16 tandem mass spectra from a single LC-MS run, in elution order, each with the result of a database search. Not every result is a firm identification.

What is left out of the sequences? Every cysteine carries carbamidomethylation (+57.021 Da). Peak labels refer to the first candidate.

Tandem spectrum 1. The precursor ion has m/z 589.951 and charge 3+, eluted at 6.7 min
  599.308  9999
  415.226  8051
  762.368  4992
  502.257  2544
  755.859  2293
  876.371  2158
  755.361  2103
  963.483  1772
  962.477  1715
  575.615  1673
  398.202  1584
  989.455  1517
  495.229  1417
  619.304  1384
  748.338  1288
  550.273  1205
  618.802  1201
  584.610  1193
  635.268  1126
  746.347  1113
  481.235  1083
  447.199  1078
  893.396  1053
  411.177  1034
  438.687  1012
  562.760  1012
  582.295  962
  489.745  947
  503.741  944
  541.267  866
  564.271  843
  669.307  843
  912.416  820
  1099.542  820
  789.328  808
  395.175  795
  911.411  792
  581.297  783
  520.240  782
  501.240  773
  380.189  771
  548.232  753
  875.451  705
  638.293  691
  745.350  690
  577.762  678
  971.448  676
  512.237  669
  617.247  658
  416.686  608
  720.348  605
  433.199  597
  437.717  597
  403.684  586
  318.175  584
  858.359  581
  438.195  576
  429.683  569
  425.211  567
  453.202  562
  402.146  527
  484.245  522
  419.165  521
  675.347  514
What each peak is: 318.175 = y3, 395.175 = b6-17^2, 398.202 = y4-17, 403.684 = b6^2, 411.177 = CLH internal, 415.226 = y4, 419.165 = b3, 438.195 = b7-18^2, 438.687 = b7-17^2, 447.199 = b7^2, 453.202 = PSPGN internal, 484.245 = y5-18, 495.229 = b8-17^2, 501.240 = HSIY internal, 502.257 = y5, 503.741 = b8^2, 541.267 = y10-18^2, 548.232 = CLHH internal, 550.273 = y10^2, 581.297 = y6-18, 599.308 = y6, 618.802 = y11^2, 619.304 = y11^2 iso1, 669.307 = b5, 675.347 = y12^2, 745.350 = y7-17, 746.347 = y13-18^2, 755.361 = y13^2, 755.859 = y13^2 iso1, 762.368 = y7, 789.328 = b6-17, 875.451 = y8, 876.371 = b7-17, 893.396 = b7, 962.477 = y9, 963.483 = y9 iso1, 989.455 = b8-17, 1099.542 = y10
Candidate sequences:
  SK(carb)CLHHSIYPSPGNK, probability 0.60
  (carb)-SKCLHHSIYPSPGNK, probability 0.30
These differ only in where the modification sits.

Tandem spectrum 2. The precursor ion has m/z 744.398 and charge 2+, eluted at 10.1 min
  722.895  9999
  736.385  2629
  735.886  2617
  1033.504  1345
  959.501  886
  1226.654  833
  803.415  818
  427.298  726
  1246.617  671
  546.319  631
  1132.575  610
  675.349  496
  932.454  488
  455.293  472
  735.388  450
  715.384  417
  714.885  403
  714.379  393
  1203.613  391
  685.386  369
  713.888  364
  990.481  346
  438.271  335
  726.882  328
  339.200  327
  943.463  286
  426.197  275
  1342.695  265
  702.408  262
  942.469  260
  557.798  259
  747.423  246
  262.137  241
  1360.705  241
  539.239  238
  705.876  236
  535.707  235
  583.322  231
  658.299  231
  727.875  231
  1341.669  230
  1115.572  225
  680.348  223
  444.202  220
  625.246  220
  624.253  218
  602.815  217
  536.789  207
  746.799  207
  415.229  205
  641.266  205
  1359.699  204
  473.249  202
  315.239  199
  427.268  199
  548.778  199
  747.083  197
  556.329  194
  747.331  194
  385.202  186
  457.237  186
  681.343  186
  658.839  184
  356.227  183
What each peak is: 262.137 = y2, 339.200 = b3-17, 356.227 = b3, 427.298 = a4, 438.271 = b4-17, 444.202 = NVTE internal, 455.293 = b4, 546.319 = y4, 548.778 = b9-17^2, 680.348 = y11^2, 685.386 = b6, 735.388 = prec-18^2, 735.886 = prec-17^2, 736.385 = prec-17^2 iso1, 803.415 = y6, 932.454 = y7, 942.469 = b8, 1033.504 = y8, 1132.575 = y9, 1226.654 = b10, 1246.617 = y10, 1359.699 = y11, 1360.705 = y11 iso1
Candidate sequences:
  KLNVTEQEK(carb)IDK, probability 0.90
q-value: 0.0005

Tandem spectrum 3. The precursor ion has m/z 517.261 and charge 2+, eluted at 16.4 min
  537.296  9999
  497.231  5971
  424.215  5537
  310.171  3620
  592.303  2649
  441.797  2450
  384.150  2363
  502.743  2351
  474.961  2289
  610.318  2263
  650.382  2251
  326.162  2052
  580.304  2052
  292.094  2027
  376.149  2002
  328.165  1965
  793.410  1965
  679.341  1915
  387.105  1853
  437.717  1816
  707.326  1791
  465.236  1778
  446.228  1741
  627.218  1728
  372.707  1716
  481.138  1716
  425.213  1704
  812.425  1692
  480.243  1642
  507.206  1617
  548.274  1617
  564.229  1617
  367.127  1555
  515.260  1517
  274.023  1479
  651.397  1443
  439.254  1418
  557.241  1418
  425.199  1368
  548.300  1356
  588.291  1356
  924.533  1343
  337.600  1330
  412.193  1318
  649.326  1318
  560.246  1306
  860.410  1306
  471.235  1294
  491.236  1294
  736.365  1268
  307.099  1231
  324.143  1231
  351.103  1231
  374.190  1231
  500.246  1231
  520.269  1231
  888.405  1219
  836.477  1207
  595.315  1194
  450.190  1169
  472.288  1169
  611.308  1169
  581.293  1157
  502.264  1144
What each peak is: 310.171 = y2, 367.127 = b4-17, 384.150 = b4, 424.215 = y3, 480.243 = y8-17^2, 497.231 = b5, 520.269 = y4-17, 537.296 = y4, 592.303 = b6-18, 610.318 = b6, 650.382 = y5, 707.326 = b7-17
Candidate sequences:
  GS(-h2o)QELLNYK, probability 0.50
  GSQE(-h2o)LLNYK, probability 0.35
These differ only in where the modification sits.

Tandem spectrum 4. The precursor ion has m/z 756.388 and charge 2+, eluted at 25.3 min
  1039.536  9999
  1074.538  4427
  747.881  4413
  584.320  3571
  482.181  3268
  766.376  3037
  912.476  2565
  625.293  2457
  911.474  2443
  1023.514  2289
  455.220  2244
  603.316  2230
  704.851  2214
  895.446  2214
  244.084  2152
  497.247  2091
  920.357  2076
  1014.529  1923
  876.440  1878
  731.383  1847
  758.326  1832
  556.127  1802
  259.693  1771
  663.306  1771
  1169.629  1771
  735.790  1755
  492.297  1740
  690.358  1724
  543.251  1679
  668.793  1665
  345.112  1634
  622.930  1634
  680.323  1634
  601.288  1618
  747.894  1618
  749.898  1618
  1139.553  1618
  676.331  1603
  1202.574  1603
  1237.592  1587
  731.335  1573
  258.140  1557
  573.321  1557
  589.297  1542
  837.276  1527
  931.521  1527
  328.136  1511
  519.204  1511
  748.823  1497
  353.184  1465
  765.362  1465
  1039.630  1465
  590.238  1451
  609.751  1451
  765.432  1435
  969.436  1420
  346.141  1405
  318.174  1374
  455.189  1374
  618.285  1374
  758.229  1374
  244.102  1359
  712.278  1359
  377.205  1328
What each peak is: 258.140 = y2-17, 455.189 = YYQ internal, 455.220 = b4-18, 584.320 = y9^2, 601.288 = y4, 690.358 = y11-17^2, 747.881 = prec-17^2, 911.474 = b8, 912.476 = b8 iso1, 1039.536 = y8, 1074.538 = b9, 1237.592 = b10
Candidate sequences:
  DQTKPVLEYYQK, probability 0.65

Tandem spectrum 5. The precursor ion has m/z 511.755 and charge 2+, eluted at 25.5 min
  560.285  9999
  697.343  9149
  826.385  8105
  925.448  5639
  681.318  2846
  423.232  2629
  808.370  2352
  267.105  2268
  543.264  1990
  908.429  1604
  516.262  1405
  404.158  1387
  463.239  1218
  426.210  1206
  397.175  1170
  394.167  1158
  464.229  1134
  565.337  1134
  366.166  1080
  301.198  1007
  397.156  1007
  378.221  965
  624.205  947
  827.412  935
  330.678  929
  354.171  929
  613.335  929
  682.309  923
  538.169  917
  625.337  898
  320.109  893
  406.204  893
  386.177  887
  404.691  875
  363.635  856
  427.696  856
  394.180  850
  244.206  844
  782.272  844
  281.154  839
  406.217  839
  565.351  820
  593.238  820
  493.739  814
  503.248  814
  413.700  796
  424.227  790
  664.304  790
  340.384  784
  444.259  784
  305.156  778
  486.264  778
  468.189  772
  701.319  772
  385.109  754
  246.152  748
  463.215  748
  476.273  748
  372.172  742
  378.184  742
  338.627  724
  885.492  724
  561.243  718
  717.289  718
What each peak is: 267.105 = EH internal, 305.156 = y2-17, 386.177 = HTF internal, 404.691 = y6-18^2, 406.204 = y3-17, 413.700 = y6^2, 423.232 = y3, 463.239 = b4, 503.248 = prec-17^2, 543.264 = y4-17, 560.285 = y4, 697.343 = y5, 701.319 = b6, 808.370 = y6-18, 826.385 = y6, 908.429 = y7-17, 925.448 = y7
Candidate sequences:
  PVEHHTFR, probability 0.99
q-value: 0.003
Cleavage: one end was not made by the enzyme

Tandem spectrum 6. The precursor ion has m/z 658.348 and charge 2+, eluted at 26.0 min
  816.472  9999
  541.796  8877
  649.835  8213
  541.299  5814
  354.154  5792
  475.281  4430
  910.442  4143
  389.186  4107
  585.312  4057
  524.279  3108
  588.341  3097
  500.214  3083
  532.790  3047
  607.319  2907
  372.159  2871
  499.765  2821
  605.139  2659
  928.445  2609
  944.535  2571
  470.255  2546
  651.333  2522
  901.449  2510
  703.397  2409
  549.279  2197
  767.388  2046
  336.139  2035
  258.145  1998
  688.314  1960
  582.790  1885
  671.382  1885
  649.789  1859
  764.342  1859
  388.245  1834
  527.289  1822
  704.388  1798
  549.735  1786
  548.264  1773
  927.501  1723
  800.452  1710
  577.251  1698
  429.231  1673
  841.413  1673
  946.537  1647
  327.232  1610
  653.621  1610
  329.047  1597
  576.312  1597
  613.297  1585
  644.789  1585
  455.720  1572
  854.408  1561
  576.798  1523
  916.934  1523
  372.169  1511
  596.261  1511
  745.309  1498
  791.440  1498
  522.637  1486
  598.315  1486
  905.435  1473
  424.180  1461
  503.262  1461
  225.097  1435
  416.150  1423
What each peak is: 225.097 = SH internal, 258.145 = y2-17, 354.154 = b3-18, 372.169 = b3, 388.245 = y3, 429.231 = LLDS internal, 455.720 = b8-18^2, 470.255 = QLLD internal, 475.281 = y4, 500.214 = b4, 532.790 = y9-17^2, 541.299 = y9^2, 576.312 = y10-17^2, 576.798 = b10-17^2, 585.312 = b10^2, 613.297 = b5, 649.835 = prec-17^2, 703.397 = y6, 816.472 = y7, 841.413 = b7, 910.442 = b8-18, 927.501 = y8-17, 928.445 = b8, 944.535 = y8
Candidate sequences:
  FSHQLLDSLQK, probability 0.99
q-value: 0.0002
Cleavage: one end was not made by the enzyme

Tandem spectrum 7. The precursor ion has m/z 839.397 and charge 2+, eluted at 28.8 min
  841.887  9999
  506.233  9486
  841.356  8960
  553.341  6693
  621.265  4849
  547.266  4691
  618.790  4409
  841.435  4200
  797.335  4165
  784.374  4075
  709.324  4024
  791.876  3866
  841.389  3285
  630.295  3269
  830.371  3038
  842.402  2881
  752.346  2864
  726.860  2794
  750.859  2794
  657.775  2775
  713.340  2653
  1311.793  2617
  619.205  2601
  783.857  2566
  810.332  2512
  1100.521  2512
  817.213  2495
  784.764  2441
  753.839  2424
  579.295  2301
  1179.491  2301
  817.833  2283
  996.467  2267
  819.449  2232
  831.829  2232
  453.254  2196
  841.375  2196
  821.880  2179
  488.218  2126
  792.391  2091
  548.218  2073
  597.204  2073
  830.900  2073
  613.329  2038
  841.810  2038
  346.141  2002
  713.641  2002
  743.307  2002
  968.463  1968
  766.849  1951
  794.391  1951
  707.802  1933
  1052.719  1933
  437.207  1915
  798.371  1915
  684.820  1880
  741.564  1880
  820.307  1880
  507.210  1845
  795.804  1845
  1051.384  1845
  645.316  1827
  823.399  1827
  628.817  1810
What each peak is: 506.233 = y4, 579.295 = b6, 618.790 = y10^2, 621.265 = y5, 752.346 = y13-18^2, 830.900 = prec-17^2
Candidate sequences:
  GVGVEHEHLVDCAQK, probability 0.35

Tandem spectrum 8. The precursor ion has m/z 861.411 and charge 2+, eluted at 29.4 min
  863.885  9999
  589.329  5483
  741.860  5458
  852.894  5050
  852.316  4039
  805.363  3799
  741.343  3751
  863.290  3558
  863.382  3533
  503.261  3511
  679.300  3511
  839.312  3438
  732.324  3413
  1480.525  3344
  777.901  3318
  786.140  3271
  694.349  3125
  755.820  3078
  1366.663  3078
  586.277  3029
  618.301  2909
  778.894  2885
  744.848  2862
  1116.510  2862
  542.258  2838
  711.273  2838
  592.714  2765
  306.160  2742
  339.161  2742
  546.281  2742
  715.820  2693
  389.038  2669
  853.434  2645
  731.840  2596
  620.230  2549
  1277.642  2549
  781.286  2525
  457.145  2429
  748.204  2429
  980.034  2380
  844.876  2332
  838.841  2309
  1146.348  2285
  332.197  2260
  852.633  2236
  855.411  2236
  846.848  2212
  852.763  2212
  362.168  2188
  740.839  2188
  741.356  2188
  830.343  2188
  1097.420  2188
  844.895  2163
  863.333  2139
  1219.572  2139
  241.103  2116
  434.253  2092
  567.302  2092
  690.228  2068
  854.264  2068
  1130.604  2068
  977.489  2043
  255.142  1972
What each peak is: 339.161 = b3-17, 503.261 = b4, 731.840 = y13-18^2, 732.324 = y13-17^2, 740.839 = y13^2, 741.343 = y13^2 iso1, 744.848 = b13^2, 852.894 = prec-17^2, 1116.510 = b10-18, 1219.572 = y11, 1366.663 = y12
Candidate sequences:
  LQNFNEEGTTEKPSK, probability 0.35

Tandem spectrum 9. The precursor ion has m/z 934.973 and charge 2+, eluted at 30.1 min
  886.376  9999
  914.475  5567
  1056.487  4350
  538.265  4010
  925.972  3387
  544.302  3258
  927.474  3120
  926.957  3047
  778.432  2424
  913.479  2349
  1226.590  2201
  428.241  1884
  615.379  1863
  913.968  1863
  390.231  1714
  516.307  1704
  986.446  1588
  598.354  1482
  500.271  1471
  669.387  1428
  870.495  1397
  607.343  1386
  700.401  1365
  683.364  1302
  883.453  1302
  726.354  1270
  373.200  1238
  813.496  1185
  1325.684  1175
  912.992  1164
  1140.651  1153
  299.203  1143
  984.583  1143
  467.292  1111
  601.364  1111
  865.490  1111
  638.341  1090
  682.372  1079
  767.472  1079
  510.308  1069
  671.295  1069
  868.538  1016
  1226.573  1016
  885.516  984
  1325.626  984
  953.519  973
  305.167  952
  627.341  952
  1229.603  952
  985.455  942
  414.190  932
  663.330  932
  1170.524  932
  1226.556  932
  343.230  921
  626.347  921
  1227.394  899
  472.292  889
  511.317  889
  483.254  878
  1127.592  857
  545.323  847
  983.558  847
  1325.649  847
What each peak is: 538.265 = y4, 544.302 = b5, 626.347 = b6-17, 663.330 = y12^2, 683.364 = b7-17, 700.401 = b7, 726.354 = y6, 813.496 = b8, 886.376 = y7, 925.972 = prec-18^2, 985.455 = y8, 1056.487 = y9, 1226.590 = y11, 1325.649 = y12
Candidate sequences:
  K(carb)TTGLVGLAVCSTPHER, probability 0.90

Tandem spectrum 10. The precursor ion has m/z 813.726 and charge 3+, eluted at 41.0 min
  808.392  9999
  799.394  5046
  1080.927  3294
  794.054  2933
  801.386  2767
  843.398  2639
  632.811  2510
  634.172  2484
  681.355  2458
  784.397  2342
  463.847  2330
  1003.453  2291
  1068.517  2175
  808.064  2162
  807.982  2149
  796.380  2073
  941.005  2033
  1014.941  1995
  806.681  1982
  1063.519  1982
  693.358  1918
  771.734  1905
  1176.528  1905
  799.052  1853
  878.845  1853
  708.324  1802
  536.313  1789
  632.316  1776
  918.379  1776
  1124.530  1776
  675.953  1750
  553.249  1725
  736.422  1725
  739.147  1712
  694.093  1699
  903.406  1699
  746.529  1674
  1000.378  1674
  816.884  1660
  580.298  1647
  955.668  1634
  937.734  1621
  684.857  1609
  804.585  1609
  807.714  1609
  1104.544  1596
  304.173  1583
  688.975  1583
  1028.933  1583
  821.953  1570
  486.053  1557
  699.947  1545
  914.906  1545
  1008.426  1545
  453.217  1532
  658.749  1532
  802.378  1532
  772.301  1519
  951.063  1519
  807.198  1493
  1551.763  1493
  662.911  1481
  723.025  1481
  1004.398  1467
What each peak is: none made
Candidate sequences: no confident match

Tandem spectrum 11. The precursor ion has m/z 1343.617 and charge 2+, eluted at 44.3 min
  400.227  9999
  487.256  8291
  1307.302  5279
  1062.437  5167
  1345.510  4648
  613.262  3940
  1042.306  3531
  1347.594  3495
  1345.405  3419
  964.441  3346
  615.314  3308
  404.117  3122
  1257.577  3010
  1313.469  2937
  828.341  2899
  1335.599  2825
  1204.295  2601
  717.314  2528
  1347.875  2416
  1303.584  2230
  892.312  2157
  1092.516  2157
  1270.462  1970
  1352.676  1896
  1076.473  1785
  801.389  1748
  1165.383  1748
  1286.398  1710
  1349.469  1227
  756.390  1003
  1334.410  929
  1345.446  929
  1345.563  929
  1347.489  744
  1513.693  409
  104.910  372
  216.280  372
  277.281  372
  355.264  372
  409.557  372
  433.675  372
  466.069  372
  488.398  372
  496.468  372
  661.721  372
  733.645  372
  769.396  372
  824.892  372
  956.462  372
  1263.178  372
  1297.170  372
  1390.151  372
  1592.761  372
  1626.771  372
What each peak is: 400.227 = y3, 404.117 = CQD internal, 487.256 = y4, 613.262 = b5-17, 615.314 = y5, 717.314 = b6, 801.389 = y6, 828.341 = b7-18, 1092.516 = y8
Candidate sequences:
  LLCQDSESQIQQYQYWQSPQR isolated at M+1, probability 0.85
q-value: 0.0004

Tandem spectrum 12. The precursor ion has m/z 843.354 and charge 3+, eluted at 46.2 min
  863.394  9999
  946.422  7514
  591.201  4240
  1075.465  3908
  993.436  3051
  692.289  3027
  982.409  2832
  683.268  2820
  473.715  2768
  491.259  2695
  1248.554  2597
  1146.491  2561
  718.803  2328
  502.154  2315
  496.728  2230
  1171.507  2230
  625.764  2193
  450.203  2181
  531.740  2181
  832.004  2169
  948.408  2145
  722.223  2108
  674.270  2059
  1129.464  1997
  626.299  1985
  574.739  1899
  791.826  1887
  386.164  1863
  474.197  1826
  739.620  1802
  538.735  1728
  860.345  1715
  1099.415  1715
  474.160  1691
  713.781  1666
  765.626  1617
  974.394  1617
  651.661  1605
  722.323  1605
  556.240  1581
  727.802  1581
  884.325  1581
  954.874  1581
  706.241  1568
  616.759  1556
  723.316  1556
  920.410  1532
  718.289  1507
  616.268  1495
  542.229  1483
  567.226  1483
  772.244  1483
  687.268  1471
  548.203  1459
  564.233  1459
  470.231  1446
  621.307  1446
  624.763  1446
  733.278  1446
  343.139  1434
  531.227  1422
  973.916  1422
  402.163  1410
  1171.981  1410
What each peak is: 473.715 = y8^2, 474.197 = AIEC internal, 491.259 = y4, 502.154 = T(-h2o)EEC internal, 863.394 = b9, 946.422 = y8, 973.916 = y18-17^2, 982.409 = y18^2, 1075.465 = y9, 1129.464 = y10-17, 1146.491 = y10, 1171.507 = y22^2
Candidate sequences:
  WSGFSGGAIECETAENT(-h2o)EECIAK, probability 0.15
  WSGFSGGAIECETAENTEE(-h2o)CIAK, probability 0.10
  WSGFSGGAIECETAENTE(-h2o)ECIAK, probability 0.10
These differ only in where the modification sits.

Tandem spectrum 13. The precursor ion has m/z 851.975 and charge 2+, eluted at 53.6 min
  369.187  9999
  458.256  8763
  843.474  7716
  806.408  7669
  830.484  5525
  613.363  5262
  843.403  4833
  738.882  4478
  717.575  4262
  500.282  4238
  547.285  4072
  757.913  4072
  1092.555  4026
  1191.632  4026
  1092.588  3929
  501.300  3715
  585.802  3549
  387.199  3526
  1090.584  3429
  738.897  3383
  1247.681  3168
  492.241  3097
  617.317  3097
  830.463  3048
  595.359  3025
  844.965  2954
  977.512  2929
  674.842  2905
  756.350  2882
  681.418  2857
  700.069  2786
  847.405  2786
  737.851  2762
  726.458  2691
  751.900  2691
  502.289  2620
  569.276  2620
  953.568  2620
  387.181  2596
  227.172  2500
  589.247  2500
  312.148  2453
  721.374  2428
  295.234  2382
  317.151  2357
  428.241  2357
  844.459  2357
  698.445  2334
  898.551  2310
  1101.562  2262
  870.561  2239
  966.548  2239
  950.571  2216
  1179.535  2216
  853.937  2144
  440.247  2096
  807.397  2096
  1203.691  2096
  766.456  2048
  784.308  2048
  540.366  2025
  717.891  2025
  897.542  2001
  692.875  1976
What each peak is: 227.172 = b2, 369.187 = LWS-18 internal, 387.199 = LWS internal, 440.247 = y4-18, 458.256 = y4, 500.282 = b4, 595.359 = b5-18, 613.363 = b5, 726.458 = b6, 738.897 = y12^2, 806.408 = y7, 843.474 = prec-17^2, 897.542 = b7, 977.512 = y8, 1090.584 = y9, 1203.691 = y10
Candidate sequences:
  LLWSLLK(carb)NPHPDVK, probability 0.40

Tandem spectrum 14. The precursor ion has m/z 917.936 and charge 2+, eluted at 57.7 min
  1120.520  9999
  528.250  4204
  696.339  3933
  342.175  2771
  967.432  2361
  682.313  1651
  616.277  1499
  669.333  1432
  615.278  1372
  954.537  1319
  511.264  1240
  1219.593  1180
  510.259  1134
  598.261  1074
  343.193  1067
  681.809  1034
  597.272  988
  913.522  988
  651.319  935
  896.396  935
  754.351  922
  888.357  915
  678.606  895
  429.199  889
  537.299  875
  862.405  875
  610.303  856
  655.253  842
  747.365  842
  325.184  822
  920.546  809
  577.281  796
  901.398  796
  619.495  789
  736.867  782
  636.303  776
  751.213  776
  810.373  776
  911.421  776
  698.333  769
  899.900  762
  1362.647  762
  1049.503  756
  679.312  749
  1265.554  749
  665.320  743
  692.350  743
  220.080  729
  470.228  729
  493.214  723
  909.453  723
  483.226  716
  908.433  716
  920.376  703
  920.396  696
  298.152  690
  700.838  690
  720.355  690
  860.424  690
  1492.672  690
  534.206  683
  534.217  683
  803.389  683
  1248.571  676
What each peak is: 325.184 = b3-18, 343.193 = b3, 682.313 = y11^2, 698.333 = b6, 747.365 = y5, 908.433 = b9-17, 967.432 = y7, 1120.520 = y9-17, 1248.571 = y10-18, 1492.672 = y12
Candidate sequences:
  ITQEPQ(deam)GLGYWEAWR, probability 0.30
  ITQEPQGLGYWEAWR isolated at M+1, probability 0.15
The 1 Da shift has two readings: isotope or deamidation.

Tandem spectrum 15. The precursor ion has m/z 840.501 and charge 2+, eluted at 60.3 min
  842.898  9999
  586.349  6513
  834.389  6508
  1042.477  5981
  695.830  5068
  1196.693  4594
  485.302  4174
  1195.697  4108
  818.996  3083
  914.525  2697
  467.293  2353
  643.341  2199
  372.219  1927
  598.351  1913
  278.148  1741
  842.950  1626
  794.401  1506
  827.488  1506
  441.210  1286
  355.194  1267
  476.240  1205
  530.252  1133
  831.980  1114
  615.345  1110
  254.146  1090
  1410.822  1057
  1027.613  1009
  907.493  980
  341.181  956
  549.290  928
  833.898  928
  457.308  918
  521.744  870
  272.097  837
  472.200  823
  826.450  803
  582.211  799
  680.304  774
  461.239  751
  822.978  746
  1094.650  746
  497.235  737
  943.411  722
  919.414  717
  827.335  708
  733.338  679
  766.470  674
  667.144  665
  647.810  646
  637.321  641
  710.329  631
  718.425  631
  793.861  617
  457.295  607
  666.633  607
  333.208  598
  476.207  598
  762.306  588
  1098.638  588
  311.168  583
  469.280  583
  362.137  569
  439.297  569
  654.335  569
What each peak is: 254.146 = b2-17, 333.208 = y3, 341.181 = PGVS internal, 355.194 = b3-17, 372.219 = b3, 457.308 = a4, 467.293 = b4-18, 485.302 = b4, 586.349 = y6, 598.351 = y12^2, 766.470 = b7, 827.488 = y8, 831.980 = prec-17^2, 914.525 = y9, 1027.613 = y10, 1094.650 = b10, 1098.638 = y11, 1195.697 = y12, 1196.693 = y12 iso1
Candidate sequences:
  K(carb)VTLPAISQIPGVSVK, probability 0.85

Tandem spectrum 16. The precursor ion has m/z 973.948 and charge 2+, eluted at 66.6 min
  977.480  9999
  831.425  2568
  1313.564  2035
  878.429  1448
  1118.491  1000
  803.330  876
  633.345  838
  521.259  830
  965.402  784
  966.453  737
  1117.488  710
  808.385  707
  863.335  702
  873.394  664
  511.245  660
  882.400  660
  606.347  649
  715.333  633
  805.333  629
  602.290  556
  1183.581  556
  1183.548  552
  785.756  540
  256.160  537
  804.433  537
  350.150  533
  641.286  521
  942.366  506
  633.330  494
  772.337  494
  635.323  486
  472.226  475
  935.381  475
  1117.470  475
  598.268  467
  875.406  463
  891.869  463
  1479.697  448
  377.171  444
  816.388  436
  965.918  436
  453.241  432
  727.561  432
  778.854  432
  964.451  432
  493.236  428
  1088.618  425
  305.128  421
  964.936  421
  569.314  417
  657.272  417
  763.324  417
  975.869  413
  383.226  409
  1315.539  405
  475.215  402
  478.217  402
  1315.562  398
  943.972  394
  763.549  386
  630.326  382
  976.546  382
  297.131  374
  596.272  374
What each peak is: none made
Candidate sequences: no confident match

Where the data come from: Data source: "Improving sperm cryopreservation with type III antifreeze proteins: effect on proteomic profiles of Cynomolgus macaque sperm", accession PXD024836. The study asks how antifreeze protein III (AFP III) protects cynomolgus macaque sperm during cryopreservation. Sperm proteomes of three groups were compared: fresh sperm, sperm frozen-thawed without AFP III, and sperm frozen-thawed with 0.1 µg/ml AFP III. Experimental condition: organism: Macaca fascicularis; material: sperm. Digestion protease: trypsin. Tandem mass spectra were obtained on timsTOF Pro.